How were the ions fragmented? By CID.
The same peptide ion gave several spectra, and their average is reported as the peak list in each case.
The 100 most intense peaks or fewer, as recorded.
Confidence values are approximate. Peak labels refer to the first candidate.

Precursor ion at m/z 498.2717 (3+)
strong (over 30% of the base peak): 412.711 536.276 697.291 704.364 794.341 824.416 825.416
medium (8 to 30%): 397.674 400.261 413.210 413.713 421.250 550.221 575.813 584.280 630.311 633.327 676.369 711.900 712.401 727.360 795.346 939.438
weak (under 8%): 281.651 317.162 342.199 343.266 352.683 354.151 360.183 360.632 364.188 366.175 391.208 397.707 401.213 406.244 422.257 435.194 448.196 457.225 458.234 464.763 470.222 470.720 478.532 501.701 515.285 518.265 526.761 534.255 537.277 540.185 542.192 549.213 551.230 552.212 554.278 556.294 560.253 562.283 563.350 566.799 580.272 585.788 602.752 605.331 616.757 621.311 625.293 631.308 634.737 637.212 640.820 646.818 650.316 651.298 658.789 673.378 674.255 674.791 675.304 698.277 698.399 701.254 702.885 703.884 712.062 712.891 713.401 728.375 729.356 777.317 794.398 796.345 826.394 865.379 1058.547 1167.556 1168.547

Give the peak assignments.
400.261: y3; 515.285: y4; 630.311: y5; 727.360: y6; 364.188: y6++; 824.416: y7; 412.711: y7++; 939.438: y8; 470.222: y8++; 526.761: y9++; 1167.556: y10; 584.280: y10++; 640.820: y11++; 342.199: int. IDL; 457.225: int. IDLD; 413.210: y7++ isotope; 413.713: y7++ 2nd isotope; 470.720: y8++ isotope; 631.308: y5 isotope; 728.375: y6 isotope; 825.416: y7 isotope; 1168.547: y10 isotope

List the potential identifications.
1) LVIDLDPPDDPKR (very high, 99%)

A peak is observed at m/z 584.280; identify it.
m/z 584.280 is assigned as y10++, that is, the last 10 residues (DLDPPDDPKR), charge 2+.